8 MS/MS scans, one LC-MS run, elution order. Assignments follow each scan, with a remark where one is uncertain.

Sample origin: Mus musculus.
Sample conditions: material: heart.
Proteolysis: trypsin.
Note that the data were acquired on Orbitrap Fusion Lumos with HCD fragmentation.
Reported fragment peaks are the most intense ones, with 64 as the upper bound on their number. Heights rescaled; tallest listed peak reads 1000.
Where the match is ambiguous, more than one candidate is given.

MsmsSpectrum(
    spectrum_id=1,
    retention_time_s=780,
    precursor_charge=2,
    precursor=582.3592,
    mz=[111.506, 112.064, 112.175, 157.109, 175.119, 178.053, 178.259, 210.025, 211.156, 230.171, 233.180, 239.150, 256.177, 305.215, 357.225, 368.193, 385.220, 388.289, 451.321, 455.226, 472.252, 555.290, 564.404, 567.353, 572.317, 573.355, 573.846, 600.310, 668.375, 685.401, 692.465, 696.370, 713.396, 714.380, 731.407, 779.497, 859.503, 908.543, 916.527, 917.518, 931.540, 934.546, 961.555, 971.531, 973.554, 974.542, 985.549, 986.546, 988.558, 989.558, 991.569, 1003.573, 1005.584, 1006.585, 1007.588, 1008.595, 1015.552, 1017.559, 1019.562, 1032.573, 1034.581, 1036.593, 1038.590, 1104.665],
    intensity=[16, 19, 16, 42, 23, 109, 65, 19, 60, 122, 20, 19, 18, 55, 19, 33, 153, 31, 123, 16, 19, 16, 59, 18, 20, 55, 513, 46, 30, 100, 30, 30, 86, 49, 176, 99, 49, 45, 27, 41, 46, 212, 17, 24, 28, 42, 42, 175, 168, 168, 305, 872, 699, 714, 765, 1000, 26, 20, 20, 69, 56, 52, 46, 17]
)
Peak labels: y1+ +K(+304.21) (451.321), y2+ +L (564.404), y3+ +Q (692.465), y4+ +S (779.497), y5+ +E (908.543), b2+ +RV (256.177), b3+ +E (385.220), b4+ +S (472.252), b5+ +Q (600.310), b6+ +L (713.396), b2-NH3+ (239.150), b3-NH3+ (368.193), b4-NH3+ (455.226), b6-NH3+ (696.370), a3+ (357.225), a5+ (572.317), a6+ (685.401), precursor-H2O++ (573.355), precursor-NH3++ (573.846), intact tag (305.215)
Assignment: RVESQLK(+304.21) (fairly confident)
Mass error: +3.8 ppm | Explained intensity: 19% | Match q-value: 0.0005

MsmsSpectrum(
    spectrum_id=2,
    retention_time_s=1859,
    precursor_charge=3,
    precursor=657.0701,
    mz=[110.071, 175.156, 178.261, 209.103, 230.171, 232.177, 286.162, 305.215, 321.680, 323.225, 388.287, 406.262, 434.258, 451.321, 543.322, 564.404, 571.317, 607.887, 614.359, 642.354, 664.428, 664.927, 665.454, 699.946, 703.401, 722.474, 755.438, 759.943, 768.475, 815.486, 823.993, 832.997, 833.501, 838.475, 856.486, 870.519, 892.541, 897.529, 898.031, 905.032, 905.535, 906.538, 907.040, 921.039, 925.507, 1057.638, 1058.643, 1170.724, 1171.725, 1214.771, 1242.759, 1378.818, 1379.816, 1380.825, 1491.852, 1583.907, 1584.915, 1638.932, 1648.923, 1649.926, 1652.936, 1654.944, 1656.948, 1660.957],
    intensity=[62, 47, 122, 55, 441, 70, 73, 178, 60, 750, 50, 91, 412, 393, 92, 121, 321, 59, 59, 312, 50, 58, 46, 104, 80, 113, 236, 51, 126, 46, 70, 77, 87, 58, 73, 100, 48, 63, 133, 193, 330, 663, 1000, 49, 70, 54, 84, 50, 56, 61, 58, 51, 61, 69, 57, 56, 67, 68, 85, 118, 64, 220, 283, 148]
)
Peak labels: y8+ (1214.771), y8++ (607.887), y9++ +L (664.428), y10++ +A (699.946), y11++ +H (768.475), b1+ +(+304.21)-E (434.258), b2+ +H (571.317), b2++ (286.162), b3+ +A (642.354), b3++ (321.680), b4+ +L (755.438), b11++ (898.031), a1+ (406.262), a2+ (543.322), a3+ (614.359), H immonium (110.071), intact tag (305.215), y9++ 13C (664.927)
Assignment: (+304.21)-EHALAQAE(-18.01)LLK(+304.21)R (doubtful); alternatively (+304.21)-TAHK(+304.21)NGSTLK(+304.21) (doubtful)
More than one peptide fits the precursor and some of the fragments.

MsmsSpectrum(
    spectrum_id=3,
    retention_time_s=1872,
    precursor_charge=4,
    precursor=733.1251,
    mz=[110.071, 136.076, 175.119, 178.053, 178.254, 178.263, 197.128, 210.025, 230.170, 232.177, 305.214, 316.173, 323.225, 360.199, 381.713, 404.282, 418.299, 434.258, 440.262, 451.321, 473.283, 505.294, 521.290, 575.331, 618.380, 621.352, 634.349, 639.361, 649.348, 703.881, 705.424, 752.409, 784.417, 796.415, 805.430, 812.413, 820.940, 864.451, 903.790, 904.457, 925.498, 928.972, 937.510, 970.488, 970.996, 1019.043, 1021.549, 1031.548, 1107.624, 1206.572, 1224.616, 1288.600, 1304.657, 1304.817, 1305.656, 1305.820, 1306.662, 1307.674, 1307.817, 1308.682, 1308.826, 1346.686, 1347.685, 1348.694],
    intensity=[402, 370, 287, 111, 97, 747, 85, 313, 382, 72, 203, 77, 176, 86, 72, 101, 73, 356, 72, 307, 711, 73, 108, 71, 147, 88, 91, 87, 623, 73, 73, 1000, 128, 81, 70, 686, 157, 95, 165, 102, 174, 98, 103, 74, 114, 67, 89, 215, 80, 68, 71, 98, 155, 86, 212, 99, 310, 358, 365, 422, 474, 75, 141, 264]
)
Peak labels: y1+ +R (175.119), y3+ +GQ (360.199), y4+ +I (473.283), y7++ +K(+304.21)ED (575.331), y8++ +Q (639.361), y9++ +E (703.881), y10++ +P (752.409), y11++ +H (820.940), y12++ +S (864.451), y13++ +E (928.972), b1+ +(+304.21)-E (434.258), b2+ +S (521.290), b3+ +Q (649.348), b4+ +Y (812.413), b5+ +L (925.498), b8+ +M(+15.99)ES (1288.600), b17-H2O++ (1304.657), a3+ (621.352), a4+ (784.417), H immonium (110.071), Y immonium (136.076), intact tag (305.214)
Assignment: (+304.21)-ESQYLM(+15.99)ESHPEQK(+304.21)EDIGQR isolated at M+1 (confident)
Explained intensity: 46% | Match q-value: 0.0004

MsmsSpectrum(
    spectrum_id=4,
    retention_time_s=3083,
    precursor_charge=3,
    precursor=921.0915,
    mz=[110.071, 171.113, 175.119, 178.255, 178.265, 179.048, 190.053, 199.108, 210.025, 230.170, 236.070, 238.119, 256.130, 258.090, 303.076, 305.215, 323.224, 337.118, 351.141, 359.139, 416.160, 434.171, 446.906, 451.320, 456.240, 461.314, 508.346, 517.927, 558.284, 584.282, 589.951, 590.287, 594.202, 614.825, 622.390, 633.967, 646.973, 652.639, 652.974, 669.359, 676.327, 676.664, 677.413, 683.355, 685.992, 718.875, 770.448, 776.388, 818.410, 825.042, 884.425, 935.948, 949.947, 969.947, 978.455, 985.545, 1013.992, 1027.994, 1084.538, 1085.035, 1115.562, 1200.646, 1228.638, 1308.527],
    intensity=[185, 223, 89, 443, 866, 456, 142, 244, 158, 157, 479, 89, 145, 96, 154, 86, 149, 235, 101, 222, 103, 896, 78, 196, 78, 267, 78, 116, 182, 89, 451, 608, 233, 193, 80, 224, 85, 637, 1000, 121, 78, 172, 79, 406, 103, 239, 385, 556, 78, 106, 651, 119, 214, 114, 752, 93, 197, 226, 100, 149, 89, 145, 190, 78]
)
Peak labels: y1+ +C(+57.02) (179.048), y2+ +G (236.070), y3+ +T (337.118), y4+ +P (434.171), y5+ +C(+57.02) (594.202), b1+ +(+304.21)-R (461.314), b4+ +PPD (770.448), b8+ (1115.562), b8++ (558.284), b9+ +L (1228.638), b9++ (614.825), b10++ +H (683.355), b11++ +A (718.875), b12++ +D (776.388), b14++ +TD (884.425), b15++ +M (949.947), b16++ +G (978.455), b17++ +V (1027.994), b18++ +L (1084.538), y4-H2O+ (416.160), b16-NH3++ (969.947), a9+ (1200.646), int(PT-CO) (171.113), int(PT) (199.108), int(PTG-H2O) (238.119), int(PTG) (256.130), int(C(+57.02)P) (258.090), int(C(+57.02)PT) (359.139), H immonium (110.071), intact tag (305.215), b18++ 13C (1085.035)
Assignment: (+304.21)-RPPDAGGC(+57.02)LHADTDMGVLC(+57.02)PTGC(+57.02) (confident)
Mass error: +4.1 ppm | Explained intensity: 54% | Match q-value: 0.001

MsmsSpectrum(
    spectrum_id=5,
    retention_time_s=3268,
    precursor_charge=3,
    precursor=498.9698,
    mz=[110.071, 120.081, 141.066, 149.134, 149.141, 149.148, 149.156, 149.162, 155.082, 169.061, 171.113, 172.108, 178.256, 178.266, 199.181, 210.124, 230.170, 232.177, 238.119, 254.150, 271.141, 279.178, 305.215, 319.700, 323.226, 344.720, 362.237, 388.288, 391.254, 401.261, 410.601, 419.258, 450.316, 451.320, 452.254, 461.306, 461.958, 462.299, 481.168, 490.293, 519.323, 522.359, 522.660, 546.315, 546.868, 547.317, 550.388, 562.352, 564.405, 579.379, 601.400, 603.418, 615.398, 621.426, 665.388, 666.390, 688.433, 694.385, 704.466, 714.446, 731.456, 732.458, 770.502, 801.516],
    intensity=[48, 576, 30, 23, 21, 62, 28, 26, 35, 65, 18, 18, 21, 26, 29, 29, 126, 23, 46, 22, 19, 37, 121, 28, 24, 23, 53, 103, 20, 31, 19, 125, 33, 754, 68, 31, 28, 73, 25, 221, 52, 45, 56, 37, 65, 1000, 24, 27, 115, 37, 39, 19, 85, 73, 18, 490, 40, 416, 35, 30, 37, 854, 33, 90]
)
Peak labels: y1+ +K(+304.21) (451.320), y2+ +L (564.405), y3+ +G (621.426), y4+ +T(-18.01) (704.466), y5+ +P (801.516), y5++ (401.261), b1+ +(+304.21)-G (362.237), b2+ +G (419.258), b3+ +A (490.293), b4+ +G (547.317), b5+ +F (694.385), y3-H2O+ (603.418), a3+ (462.299), a4+ (519.323), a5+ (666.390), int(T(-18.01)G) (141.066), int(GL) (171.113), int(PT(-18.01)G) (238.119), int(T(-18.01)GL) (254.150), F immonium (120.081), intact tag (305.215)
Assignment: (+304.21)-GGAGFPT(-18.01)GLK(+304.21) (fairly confident)
Mass error: +1.6 ppm | Explained intensity: 64% | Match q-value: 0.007

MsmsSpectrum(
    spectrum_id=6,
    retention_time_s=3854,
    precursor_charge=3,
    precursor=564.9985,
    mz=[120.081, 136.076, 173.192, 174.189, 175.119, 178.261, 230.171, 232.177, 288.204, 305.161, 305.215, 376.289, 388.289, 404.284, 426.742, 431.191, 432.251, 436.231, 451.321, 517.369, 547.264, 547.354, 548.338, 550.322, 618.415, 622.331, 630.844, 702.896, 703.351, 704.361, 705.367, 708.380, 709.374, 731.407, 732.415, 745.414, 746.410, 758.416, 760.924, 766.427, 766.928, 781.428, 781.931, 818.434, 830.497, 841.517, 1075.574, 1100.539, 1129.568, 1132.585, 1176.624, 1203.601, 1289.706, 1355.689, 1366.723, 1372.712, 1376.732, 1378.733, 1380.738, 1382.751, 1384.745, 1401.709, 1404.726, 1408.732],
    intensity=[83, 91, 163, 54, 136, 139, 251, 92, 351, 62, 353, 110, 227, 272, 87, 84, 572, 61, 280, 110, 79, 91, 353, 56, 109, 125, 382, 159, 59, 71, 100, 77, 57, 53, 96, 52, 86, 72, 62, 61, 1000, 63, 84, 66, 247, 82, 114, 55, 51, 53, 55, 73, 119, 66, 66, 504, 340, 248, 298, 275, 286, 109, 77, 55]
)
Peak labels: y1+ +K(+304.21) (451.321), y4+ +LYN (841.517), y6+ +PD(+21.98) (1075.574), y7+ +T (1176.624), y8+ +L (1289.706), b1+ +(+304.21)-V (404.284), b2+ +L (517.369), b3+ +T (618.415), y2-H2O+ (547.354), y2-NH3+ (548.338), a1+ (376.289), Y immonium (136.076), intact tag (305.215)
Assignment: (+304.21)-VLTPDLYNK(+304.21), carrying a sodium ion in place of a proton (+21.982 Da) at an undetermined site (fairly confident)

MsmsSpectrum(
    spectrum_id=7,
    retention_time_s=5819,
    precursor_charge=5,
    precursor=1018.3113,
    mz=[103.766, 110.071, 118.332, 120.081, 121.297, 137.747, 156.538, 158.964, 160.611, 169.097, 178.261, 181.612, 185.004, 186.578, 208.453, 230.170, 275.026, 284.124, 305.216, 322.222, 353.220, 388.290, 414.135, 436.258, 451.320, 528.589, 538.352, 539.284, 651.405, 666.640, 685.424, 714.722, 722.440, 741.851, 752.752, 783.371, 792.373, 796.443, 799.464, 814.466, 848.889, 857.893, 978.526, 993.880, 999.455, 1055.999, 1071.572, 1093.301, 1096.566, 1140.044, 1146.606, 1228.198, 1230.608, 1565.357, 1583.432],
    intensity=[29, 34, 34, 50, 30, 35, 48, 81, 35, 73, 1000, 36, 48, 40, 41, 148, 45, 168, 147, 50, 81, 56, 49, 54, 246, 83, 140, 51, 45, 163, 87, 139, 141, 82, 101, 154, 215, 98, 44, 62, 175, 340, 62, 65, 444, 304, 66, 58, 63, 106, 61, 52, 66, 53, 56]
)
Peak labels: y1+ +K(+304.21) (451.320), y3+ +EA (651.405), y4+ +A (722.440), y8++ (796.443), y13++ (1096.566), b8+ (1230.608), b10++ +HD (741.851), b11++ +T (792.373), b11+++ (528.589), b12++ +M (857.893), b15++ +PAD (999.455), b15+++ (666.640), b16++ +L (1055.999), b18++ +PA (1140.044), b11-H2O++ (783.371), b12-H2O++ (848.889), int(PA) (169.097), int(PAD) (284.124), int(PAIA) (353.220), int(PAIAAD) (539.284), H immonium (110.071), F immonium (120.081), intact tag (305.216)
Assignment: (+304.21)-AHC(+57.02)LSEVEHDTMPADLPAIAADFVEDQEVC(+57.02)K(+304.21)NYAEAK(+304.21) isolated at M+1 (fairly confident)
Explained intensity: 53% | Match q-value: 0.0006

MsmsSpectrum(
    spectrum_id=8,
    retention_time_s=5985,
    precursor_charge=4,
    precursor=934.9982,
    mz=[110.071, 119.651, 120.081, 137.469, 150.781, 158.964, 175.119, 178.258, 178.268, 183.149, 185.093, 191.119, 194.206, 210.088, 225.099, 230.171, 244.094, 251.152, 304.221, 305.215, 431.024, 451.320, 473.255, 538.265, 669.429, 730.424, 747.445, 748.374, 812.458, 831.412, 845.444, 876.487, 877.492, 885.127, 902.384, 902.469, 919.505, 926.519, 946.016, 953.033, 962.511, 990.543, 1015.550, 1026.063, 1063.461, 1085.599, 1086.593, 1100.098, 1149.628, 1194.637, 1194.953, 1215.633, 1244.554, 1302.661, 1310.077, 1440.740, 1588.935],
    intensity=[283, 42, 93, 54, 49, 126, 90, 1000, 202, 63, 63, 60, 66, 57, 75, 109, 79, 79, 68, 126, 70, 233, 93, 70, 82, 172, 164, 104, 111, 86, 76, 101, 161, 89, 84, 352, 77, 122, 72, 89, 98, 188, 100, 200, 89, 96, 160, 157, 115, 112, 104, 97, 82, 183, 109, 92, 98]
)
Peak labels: y1+ +R (175.119), y7+ (730.424), y8+ +D (845.444), y9+ +G (902.469), y10+ +L (1015.550), y11+ +A (1086.593), y12+ +E (1215.633), y13+ +S (1302.661), b4+ (748.374), b6+ +TL (962.511), b8++ +VK(+304.21) (747.445), b10++ +EE (876.487), b12++ +VE (990.543), b13++ +A (1026.063), b5-H2O+ (831.412), int(GDA) (244.094), H immonium (110.071), F immonium (120.081), intact tag (305.215)
Assignment: (+304.21)-EGQETLVK(+304.21)EEVEAFVHSEALGDASQVAVR isolated at M+1 (confident)
Explained intensity: 38% | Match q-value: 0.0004